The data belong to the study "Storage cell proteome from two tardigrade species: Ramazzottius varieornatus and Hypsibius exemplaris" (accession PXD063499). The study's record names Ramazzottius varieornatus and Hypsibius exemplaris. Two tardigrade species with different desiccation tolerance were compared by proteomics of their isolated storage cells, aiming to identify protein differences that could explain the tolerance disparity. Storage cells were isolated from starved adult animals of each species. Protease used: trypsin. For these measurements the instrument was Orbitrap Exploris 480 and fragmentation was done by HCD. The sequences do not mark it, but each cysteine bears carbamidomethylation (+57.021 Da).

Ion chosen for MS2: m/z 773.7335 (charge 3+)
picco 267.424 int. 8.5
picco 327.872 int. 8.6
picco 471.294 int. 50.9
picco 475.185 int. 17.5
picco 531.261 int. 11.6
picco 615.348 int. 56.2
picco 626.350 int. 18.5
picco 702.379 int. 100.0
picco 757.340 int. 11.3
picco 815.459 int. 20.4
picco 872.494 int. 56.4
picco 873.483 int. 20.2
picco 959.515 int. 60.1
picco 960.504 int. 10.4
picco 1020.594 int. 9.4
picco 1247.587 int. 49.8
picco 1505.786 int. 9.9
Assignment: LGIQDVFSNSADLSGISGSPNLK 90%
Elemental formula: C100H163N27O36 | Matched intensity: 79% | Organism: Ramazzottius varieornatus | Order taken from the database: L1-V6, F7-D12, G18-S19, P20-K23
Assigned peaks:
471.294 → y4
615.348 → y6
702.379 → y7
815.459 → y8
872.494 → y9
959.515 → y10
626.350 → b6
1247.587 → b12